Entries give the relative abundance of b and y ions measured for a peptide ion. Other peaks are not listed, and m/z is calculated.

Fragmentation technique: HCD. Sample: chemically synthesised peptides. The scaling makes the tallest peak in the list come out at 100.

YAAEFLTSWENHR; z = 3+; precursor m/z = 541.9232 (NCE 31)
{175.119, 17} y1
{235.108, 57} b2
{306.145, 11} b3
{312.178, 10} y2
{371.175, 6} y5^2
{414.691, 12} y6^2
{426.221, 22} y3
{435.187, 4} b4
{465.215, 25} y7^2
{521.757, 22} y8^2
{555.263, 36} y4
{582.256, 3} b5
{595.291, 29} y9^2
{659.812, 13} y10^2
{695.340, 39} b6
{730.849, 21} y12^2
{741.343, 44} y5
{828.375, 74} y6
{929.422, 100} y7
{1042.506, 30} y8
{1189.575, 13} y9

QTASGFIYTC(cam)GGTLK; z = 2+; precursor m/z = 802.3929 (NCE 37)
{147.113, 27} y1
{230.114, 31} b2
{260.197, 22} y2
{361.245, 17} y3
{418.266, 15} y4
{475.287, 39} y5
{635.318, 53} y6
{736.366, 67} y7
{899.429, 100} y8
{1012.513, 54} y9
{1159.582, 7} y10
{1216.603, 18} y11
{1303.635, 15} y12
{1374.672, 16} y13

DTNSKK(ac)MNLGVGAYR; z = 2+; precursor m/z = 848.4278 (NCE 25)
{175.119, 8} y1
{331.125, 6} b3
{418.157, 11} b4
{466.241, 26} y4
{622.331, 39} y6
{639.853, 18} y11^2
{683.369, 32} y12^2
{716.357, 31} b6
{735.415, 6} y7
{740.390, 35} y13^2
{790.914, 75} y14^2
{980.498, 54} y9
{1074.525, 6} b9
{1150.604, 100} y10
{1230.615, 11} b11
{1278.699, 7} y11

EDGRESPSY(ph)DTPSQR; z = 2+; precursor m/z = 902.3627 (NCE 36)
{175.119, 34} y1
{303.178, 5} y2
{390.210, 4} y3
{458.199, 6} b4
{487.262, 43} y4
{565.729, 4} y9^2
{587.242, 6} b5
{588.310, 100} y5
{674.274, 16} b6
{771.327, 27} b7
{780.328, 85} y13^2
{837.841, 6} y14^2
{1130.451, 33} y9
{1216.415, 14} b10

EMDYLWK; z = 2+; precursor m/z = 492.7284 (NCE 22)
{147.113, 37} y1
{261.090, 6} b2
{333.192, 98} y2
{362.687, 7} y5^2
{428.207, 4} y6^2
{446.276, 100} y3
{609.340, 38} y4
{724.366, 88} y5
{855.407, 6} y6

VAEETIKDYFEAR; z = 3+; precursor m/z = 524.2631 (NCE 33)
{171.113, 35} b2
{175.119, 9} y1
{246.156, 36} y2
{300.155, 4} b3
{375.199, 11} y3
{464.730, 18} y7^2
{521.272, 7} y8^2
{522.267, 16} y4
{571.796, 20} y9^2
{636.317, 25} y10^2
{685.330, 27} y5
{700.838, 57} y11^2
{736.357, 100} y12^2
{800.357, 51} y6
{886.452, 2} b8
{928.452, 49} y7
{1041.536, 11} y8
{1142.584, 7} y9
{1271.627, 4} y10

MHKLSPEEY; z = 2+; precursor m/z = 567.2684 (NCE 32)
{182.081, 88} y1
{269.107, 100} b2
{311.124, 6} y2
{347.689, 8} b6^2
{397.202, 29} b3
{412.210, 26} b7^2
{433.219, 2} y7^2
{476.731, 32} b8^2
{501.748, 16} y8^2
{510.286, 35} b4
{537.219, 29} y4
{597.318, 45} b5
{624.251, 9} y5
{823.413, 26} b7
{865.430, 38} y7
{952.456, 19} b8
{1002.489, 20} y8